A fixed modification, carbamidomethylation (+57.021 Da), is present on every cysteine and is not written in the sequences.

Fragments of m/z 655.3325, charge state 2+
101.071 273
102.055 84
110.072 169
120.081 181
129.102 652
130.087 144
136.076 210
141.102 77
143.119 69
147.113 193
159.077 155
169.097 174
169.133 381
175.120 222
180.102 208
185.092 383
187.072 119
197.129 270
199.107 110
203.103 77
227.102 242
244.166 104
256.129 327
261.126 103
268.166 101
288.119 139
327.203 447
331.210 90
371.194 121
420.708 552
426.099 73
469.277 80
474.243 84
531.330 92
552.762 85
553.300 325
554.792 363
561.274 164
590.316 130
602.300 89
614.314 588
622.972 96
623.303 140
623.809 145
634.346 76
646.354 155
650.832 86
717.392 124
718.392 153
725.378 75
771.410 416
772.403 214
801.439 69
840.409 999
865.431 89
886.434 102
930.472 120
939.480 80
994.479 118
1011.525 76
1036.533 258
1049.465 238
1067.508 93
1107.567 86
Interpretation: TTAPVPEPTKPGD (confidence 99%)
PTMs: none
Backbone bonds with an ion: 6 of 12
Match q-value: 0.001
From protein: Zinc finger CCCH domain-containing protein 18 (ZC3H18, Q86VM9)
Assigned peaks: y3+ (288.119); y6+ (614.314); y8+ (840.409); y8++ (420.708); y9+ (939.480); y10+ (1036.533); y11+ (1107.567); b2+ (203.103); b4+ (371.194); b2-H2O+ (185.092); b3-H2O+ (256.129); int. APV (268.166); int. PTK (327.203); int. PEPTK (553.300); E immonium (102.055)

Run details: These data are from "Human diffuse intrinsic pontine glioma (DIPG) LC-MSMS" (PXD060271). Sample from Homo sapiens. The enzyme used for digestion was trypsin. Instrument: Q Exactive HF (fragmentation by HCD).